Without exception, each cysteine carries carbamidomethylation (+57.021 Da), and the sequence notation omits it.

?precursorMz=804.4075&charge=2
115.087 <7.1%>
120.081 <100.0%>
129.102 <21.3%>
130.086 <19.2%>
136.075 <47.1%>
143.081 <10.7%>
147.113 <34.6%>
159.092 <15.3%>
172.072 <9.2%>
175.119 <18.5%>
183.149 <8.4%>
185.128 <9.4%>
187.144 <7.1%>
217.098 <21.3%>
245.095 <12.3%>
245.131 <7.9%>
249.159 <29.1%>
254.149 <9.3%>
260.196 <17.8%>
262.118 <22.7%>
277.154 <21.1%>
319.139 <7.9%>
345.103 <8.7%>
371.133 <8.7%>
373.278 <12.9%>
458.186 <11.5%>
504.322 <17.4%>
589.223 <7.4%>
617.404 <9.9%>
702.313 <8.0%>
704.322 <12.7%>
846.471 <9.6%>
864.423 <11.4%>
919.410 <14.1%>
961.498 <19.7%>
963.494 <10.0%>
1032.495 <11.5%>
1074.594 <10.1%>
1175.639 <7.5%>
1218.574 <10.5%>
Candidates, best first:
#1 LYLWLTNPESSER: secure
Theoretical neutral mass: 1606.7991 Da
Precursor mass error: +0.8 ppm
Bond coverage: 6 of 12
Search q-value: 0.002
Observed mass: 1606.800 Da
Residues whose order the peaks leave open: L1-Y2, T6-N7, P8-E12
Fragment assignments: 136.075 imm. Y, 159.092 imm. W, 175.119 y1, 249.159 a2, 277.154 b2, 704.322 y6, 919.410 y8, 1032.495 y9, 1218.574 y10

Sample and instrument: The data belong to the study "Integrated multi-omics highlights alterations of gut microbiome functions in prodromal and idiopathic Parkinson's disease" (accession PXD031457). The sample: organism: human gut metagenome; material: feces. The peptides result from digestion with trypsin. Analysis was carried out on Q Exactive HF.